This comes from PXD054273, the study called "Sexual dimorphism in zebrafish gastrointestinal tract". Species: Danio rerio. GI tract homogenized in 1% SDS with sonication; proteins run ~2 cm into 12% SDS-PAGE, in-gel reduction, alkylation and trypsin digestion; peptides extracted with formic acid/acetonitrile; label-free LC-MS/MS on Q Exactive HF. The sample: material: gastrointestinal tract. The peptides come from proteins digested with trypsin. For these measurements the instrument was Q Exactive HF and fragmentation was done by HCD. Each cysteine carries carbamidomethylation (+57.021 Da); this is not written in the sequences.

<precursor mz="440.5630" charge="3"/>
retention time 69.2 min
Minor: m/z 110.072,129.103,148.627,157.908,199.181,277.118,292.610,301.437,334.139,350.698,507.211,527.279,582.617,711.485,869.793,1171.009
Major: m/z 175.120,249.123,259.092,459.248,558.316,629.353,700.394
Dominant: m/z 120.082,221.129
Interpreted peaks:
175.120: y1
459.248: y3
558.316: y4
629.353: y5
700.394: y6
350.698: y6^2+
249.123: b2
507.211: b4
527.279: y9-H2O^2+
221.129: a2
259.092: EE internal
277.118: FE internal
110.072: imm H
120.082: imm F
Call: TFEEIAAVFHR 99%
Molecular formula: C61H90N16O17
Calculated monoisotopic mass: 1318.6670 Da
Error: +0.1 ppm
Backbone bonds with an ion: 7 of 10
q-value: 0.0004
Protein: Glucose transporter 2 (slc2a2, Q102R8)
Residues the ladder does not order: T1-F2, F9-H10